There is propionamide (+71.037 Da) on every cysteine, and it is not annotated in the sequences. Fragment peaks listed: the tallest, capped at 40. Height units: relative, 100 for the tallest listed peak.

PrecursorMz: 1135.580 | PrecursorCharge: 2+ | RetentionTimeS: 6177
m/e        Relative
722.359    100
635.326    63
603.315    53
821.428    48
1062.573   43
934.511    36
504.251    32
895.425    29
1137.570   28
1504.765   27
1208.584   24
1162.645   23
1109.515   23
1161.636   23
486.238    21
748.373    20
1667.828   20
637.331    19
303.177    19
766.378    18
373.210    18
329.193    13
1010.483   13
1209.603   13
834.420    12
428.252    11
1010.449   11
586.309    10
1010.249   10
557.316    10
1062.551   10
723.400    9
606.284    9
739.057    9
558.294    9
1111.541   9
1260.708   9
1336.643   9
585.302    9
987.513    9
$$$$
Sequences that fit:
#1 SATLMVYEDVVQIVSGFQGAR - 99%
Modifications: none
Explained intensity: 79%
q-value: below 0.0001
From protein: Protein FAM171A1 (FAM171A1, Q5VUB5)
Residues: 122-142
Protein's organism: Homo sapiens
Measured neutral mass: 2269.145 Da
Order not fixed by the main ion series: S1-L4, G16-Q18, G19-R21
Explained peaks:
722.36	y7
635.33	y6
603.32	b6
821.43	y8
1062.57	y10
934.51	y9
504.25	b5
895.43	b8
1504.77	y14
1208.58	b11
1162.65	y11 iso1
1109.52	b10
1161.64	y11
486.24	b5-H2O
748.37	b7-H2O
1667.83	y15
303.18	y3
766.38	b7
373.21	b4
834.42	y15²⁺
428.25	internal QIVS
1010.45	b9
1260.71	y12
1336.64	b12
585.30	b6-H2O

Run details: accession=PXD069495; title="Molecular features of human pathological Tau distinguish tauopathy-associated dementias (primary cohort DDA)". Sample: Homo sapiens. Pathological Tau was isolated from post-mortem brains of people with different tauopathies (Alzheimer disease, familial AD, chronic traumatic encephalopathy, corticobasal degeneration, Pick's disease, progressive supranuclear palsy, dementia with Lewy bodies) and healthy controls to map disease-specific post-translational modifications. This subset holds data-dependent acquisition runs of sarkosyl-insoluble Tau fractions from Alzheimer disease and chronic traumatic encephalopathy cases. Recorded for this sample: material: cerebral cortex; clinical group: chronic traumatic encephalopathy; extract: sarkosyl-insoluble fraction. Enzymatic digestion was performed using trypsin. Run on timsTOF Pro.